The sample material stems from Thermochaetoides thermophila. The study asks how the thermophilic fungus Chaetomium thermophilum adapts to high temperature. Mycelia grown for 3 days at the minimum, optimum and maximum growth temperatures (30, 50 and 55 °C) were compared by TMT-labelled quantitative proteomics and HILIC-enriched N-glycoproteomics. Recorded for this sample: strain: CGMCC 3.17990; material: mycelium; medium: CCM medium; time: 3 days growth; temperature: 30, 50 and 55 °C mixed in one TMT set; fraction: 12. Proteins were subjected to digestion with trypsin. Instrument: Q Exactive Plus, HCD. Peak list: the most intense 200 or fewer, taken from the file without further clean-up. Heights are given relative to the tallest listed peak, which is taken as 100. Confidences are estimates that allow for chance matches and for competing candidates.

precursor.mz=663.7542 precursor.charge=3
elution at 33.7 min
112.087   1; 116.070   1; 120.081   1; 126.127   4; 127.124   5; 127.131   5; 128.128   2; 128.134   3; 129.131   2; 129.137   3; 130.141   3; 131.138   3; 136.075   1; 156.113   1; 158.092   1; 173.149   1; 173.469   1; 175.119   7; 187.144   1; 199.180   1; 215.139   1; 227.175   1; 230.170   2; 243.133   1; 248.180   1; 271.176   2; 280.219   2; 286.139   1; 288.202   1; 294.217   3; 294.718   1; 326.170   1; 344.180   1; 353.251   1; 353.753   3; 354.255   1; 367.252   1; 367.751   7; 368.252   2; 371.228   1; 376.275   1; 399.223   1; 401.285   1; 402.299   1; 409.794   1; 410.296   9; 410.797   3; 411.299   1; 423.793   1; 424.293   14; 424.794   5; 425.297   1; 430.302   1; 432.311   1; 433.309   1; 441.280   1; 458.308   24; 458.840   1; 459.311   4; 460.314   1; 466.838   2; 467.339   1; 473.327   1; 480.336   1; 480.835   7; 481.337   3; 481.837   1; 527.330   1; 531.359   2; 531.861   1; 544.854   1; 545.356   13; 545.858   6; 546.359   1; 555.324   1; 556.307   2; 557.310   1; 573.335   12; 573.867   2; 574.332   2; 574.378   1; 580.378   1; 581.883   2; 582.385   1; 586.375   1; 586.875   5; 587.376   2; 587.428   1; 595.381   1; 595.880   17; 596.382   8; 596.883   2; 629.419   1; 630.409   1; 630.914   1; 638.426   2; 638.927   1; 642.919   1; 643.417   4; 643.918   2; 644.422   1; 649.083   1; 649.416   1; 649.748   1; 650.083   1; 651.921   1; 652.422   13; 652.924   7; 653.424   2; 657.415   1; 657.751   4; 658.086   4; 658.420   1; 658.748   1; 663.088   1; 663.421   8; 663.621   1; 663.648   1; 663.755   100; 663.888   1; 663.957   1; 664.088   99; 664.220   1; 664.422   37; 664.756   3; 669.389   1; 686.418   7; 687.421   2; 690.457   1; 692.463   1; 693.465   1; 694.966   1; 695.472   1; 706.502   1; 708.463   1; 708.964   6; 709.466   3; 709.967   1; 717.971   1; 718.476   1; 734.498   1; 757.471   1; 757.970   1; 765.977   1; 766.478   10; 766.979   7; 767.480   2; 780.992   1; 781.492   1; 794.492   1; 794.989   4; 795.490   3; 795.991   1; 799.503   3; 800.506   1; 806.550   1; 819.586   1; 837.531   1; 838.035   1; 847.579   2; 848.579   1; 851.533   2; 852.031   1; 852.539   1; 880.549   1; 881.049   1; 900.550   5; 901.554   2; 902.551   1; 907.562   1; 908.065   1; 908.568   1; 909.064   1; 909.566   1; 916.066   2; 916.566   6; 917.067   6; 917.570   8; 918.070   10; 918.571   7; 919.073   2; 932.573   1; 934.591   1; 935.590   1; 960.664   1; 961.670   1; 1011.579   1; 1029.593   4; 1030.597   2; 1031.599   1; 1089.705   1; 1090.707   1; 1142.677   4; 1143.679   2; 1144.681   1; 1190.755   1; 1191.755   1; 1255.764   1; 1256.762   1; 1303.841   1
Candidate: [TMT6plex]-K[TMT6plex]FIIETLIN[Deamidated]GLLR
Estimated probability: 99%
Chemical formula: C88[13C]8H163N19[15N]2O23; Precursor mass error: -1.6 ppm; Intensity explained: 82%; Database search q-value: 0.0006; Protein's organism: Chaetomium thermophilum; Neutral mass: 1988.241 Da; Residues whose order the peaks leave open: none
Ions assigned:
663.76 → prec 3+
664.09 → prec 3+ isotope
664.42 → prec 3+ 2nd isotope
458.31 → y4
595.88 → b6 2+
424.29 → b3 2+
545.36 → b5 2+
652.42 → b7 2+
573.34 → y5
766.48 → b9 2+
596.38 → b6 2+ isotope
480.84 → b4 2+
686.42 → y6
367.75 → b2 2+
766.98 → b9 2+ isotope
652.92 → b7 2+ isotope
175.12 → y1
545.86 → b5 2+ isotope
708.96 → b8 2+
127.13 → reporter
586.88 → b6-H2O 2+
900.55 → y8
127.12 → reporter
424.79 → b3 2+ isotope
126.13 → reporter
459.31 → y4 isotope
794.99 → b10 2+
643.42 → b7-H2O 2+
658.09 → prec-H2O 3+ isotope
1029.59 → y9
1142.68 → y10
657.75 → prec-H2O 3+
709.47 → b8 2+ isotope
481.34 → b4 2+ isotope
129.14 → reporter
795.49 → b10 2+ isotope
130.14 → reporter
131.14 → reporter
664.76 → prec 3+ 3rd isotope
799.50 → y7
294.22 → b1 2+
128.13 → reporter
643.92 → b7-H2O 2+ isotope
230.17 → cleaved tag
129.13 → reporter
128.13 → reporter
1143.68 → y10 isotope
587.38 → b6-H2O 2+ isotope
901.55 → y8 isotope
271.18 → y2-NH3
687.42 → y6 isotope
368.25 → b2 2+ isotope
1030.60 → y9 isotope
767.48 → b9 2+ 2nd isotope
596.88 → b6 2+ 2nd isotope
556.31 → y5-NH3
851.53 → b11 2+
847.58 → b3
653.42 → b7 2+ 2nd isotope
852.03 → b11 2+ isotope
658.42 → prec-H2O 3+ 2nd isotope
546.36 → b5 2+ 2nd isotope
734.50 → b2
1089.71 → b5
587.43 → b1
800.51 → y7 isotope
286.14 → internal-IN[Deamidated]G
158.09 → y1-NH3
1190.76 → b6
909.06 → b12 2+ 2nd isotope
908.07 → b12 2+
709.97 → b8 2+ 2nd isotope
960.66 → b4
1255.76 → y11
908.57 → b12 2+ isotope
1011.58 → y9-H2O
120.08 → F immonium
215.14 → internal-TL
425.30 → b3 2+ 2nd isotope
795.99 → b10 2+ 2nd isotope
288.20 → y2
909.57 → b12 2+ 3rd isotope
441.28 → y4-NH3
644.42 → b7-H2O 2+ 2nd isotope
848.58 → b3 isotope
199.18 → internal-II-CO
294.72 → b1 2+ isotope
757.47 → b9-H2O 2+
399.22 → internal-LIN[Deamidated]G
187.14 → internal-TL-CO
1144.68 → y10 2nd isotope
852.54 → b11 2+ 2nd isotope
669.39 → y6-NH3
326.17 → internal-IET-H2O
1256.76 → y11 isotope
658.75 → prec-H2O 3+ 3rd isotope
1090.71 → b5 isotope
1303.84 → b7
557.31 → y5-NH3 isotope
757.97 → b9-H2O 2+ isotope
344.18 → internal-IET
902.55 → y8 2nd isotope
1191.76 → b6 isotope
227.18 → internal-II
706.50 → a2
460.31 → y4 2nd isotope
243.13 → internal-IE
961.67 → b4 isotope
112.09 → R-NH3 immonium
1031.60 → y9 2nd isotope
481.84 → b4 2+ 2nd isotope
819.59 → a3
401.29 → y3